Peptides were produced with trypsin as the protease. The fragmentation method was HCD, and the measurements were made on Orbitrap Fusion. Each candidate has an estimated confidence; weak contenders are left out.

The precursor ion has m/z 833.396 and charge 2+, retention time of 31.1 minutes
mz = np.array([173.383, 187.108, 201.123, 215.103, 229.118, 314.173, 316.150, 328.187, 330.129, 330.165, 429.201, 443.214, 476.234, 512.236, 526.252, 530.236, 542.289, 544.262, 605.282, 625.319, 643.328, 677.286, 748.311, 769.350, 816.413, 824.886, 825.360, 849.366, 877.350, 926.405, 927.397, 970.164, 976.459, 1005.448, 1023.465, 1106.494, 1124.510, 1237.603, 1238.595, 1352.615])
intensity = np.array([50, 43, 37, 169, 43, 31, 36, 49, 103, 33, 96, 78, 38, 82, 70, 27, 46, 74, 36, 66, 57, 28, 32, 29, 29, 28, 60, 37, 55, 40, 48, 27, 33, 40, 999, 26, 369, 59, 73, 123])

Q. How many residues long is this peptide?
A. 15 residues.

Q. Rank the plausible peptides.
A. VDVDLTPTGYEEAEK
Certainty: near certain

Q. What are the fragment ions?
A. a2 187.108; DL-CO internal 201.123; b2 215.103; DL internal 229.118; b3 314.173; VDL internal 328.187; DVD internal 330.129; y3-NH3 330.165; b4 429.201; DVDL internal 443.214; y4 476.234; y9²⁺ 512.236; b5 542.289; y5 605.282; b6-H2O 625.319; b6 643.328; precursor-NH3²⁺ 824.886; y7 825.360; y8 926.405; y9-H2O 1005.448; y9 1023.465; y10-H2O 1106.494; y10 1124.510; y11 1237.603; y12 1352.615

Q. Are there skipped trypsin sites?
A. Count: 0.

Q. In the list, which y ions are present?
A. y4, y5, y7, y8, y9, y10, y11 and y12.

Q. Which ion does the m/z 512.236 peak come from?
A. At m/z 512.236: y9²⁺, corresponding to the last 9 residues (PTGYEEAEK), charge 2+.